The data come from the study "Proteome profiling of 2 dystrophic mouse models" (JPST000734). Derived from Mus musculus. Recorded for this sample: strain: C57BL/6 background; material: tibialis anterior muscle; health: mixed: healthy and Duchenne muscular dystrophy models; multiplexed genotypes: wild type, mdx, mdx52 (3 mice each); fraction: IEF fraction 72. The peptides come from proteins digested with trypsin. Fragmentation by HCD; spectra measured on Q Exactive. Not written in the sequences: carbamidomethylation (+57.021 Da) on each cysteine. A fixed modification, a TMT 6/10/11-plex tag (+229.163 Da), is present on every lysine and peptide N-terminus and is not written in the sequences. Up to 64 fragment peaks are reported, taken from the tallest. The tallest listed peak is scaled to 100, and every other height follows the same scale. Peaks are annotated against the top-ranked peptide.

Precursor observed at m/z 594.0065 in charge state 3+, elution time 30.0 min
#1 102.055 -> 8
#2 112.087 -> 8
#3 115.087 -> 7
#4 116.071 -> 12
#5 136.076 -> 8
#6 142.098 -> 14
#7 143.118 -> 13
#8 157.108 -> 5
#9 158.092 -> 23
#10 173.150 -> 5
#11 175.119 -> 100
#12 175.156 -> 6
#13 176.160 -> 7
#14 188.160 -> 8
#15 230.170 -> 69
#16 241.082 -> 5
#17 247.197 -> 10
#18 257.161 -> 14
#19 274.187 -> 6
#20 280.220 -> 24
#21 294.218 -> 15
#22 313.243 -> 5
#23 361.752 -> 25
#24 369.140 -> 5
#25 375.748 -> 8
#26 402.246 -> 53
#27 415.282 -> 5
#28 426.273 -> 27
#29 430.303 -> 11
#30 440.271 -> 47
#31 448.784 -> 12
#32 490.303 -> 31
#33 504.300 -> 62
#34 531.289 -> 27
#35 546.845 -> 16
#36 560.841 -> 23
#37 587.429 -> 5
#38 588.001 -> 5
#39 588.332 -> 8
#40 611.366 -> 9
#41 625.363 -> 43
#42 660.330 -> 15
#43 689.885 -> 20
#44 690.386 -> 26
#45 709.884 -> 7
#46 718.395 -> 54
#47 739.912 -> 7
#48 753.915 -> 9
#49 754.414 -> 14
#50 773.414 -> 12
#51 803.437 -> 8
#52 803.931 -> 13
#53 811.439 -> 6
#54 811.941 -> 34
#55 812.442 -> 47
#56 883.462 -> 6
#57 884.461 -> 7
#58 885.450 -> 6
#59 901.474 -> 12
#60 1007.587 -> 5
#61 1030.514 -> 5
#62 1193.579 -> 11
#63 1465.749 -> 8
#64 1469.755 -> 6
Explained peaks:
  175.119 y_1+
  274.187 y_2+
  402.246 y_4+
  531.289 y_5+
  660.330 y_6+
  773.414 y_7+
  901.474 y_8+
  1030.514 y_9+
  1193.579 y_10+
  587.429 b_1+
  294.218 b_1++
  375.748 b_2++
  440.271 b_3++
  1007.587 b_4+
  504.300 b_4++
  560.841 b_5++
  625.363 b_6++
  689.885 b_7++
  718.395 b_8++
  753.915 b_9++
  157.108 y_1-H2O+
  158.092 y_1-NH3+
  257.161 y_2-NH3+
  883.462 y_8-H2O+
  709.884 b_8-NH3++
  588.001 parent-H2O+++
  588.332 parent-NH3+++
  102.055 Imm-E
  112.087 Imm-R-NH3
  136.076 Imm-Y
  230.170 tag ion
  690.386 b_7++ isotope
  754.414 b_9++ isotope
Best match: KYEQIEEGAVR
Probability: 0.99
Other possibilities: none in contention
PTMs: only the fixed ones | Chemical formula: C73[13C]8H132N18[15N]2O24 | Monoisotopic mass: 1778.9932 Da | Bond coverage: 10 of 10 | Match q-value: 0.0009 | From protein: Obscurin-like protein 1 (Obsl1, D3YYU8) | Location: 385-395 | Protein's organism: Mus musculus